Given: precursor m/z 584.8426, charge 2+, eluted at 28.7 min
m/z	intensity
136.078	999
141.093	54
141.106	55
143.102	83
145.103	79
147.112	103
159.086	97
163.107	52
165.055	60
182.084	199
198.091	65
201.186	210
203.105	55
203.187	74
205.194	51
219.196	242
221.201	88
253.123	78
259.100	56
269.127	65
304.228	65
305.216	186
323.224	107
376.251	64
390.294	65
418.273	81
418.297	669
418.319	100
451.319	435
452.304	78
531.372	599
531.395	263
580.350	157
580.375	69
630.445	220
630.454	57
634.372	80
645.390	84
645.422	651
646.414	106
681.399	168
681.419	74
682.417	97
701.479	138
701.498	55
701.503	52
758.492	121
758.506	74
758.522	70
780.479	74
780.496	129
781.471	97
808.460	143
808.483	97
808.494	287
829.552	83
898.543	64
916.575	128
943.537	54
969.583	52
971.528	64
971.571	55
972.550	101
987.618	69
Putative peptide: (itraq8)-LIVAGASAY [99%]
PTMs: an iTRAQ 8-plex tag on the N-terminus
Error: -8.5 ppm
Backbone bonds with an ion: 8 of 8
Assignments: 136.078 Imm-Y, 182.084 y1, 253.123 y2, 418.297 b1, 531.372 b2, 630.445 b3, 701.479 b4, 758.506 b5, 829.552 b6, 916.575 b7, 987.618 b8

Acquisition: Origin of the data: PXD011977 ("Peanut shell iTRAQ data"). Species of origin: Arachis hypogaea. The sample: run type: fraction series; material: shell; extract: high-pH reversed-phase peptide fraction; itraq channels: mixed treatment conditions. Digestion of the proteins employed trypsin. Instrument for these spectra: TripleTOF 5600.